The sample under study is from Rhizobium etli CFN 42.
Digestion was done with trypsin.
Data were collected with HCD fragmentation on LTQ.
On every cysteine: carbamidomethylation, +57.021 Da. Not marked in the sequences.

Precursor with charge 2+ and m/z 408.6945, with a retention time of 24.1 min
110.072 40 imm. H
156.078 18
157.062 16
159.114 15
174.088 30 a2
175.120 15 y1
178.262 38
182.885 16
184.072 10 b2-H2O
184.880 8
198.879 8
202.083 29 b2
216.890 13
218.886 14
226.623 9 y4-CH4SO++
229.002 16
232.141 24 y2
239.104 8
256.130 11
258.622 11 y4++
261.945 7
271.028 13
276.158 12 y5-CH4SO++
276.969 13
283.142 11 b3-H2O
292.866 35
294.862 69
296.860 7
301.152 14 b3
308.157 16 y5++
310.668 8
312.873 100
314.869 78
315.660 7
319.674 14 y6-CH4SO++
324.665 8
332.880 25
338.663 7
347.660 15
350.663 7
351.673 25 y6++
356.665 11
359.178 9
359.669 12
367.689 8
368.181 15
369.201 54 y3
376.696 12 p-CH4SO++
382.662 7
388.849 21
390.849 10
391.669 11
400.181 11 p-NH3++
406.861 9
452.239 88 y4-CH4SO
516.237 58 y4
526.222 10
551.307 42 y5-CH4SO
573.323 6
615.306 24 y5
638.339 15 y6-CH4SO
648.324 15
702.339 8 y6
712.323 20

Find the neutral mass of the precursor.
The value is 815.374 Da, the product of (m/z − 1.00728) and 2.

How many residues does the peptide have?
Peptide length = 7 residues.

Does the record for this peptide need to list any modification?
Yes, the peptide carries oxidation on M4.

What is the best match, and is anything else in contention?
NSVM[Oxidation]HGR (confidence 0.99)

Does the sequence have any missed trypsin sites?
Missed cleavages: none.

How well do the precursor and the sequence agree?
From the calculated m/z, 408.6927, an error of +4.4 ppm follows.

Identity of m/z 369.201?
The ion y3 accounts for m/z 369.201: the last 3 residues (HGR), charge 1+.

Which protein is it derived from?
Hypothetical conserved protein (RHE_PE00189, Q2K0H8), residues 137 to 143.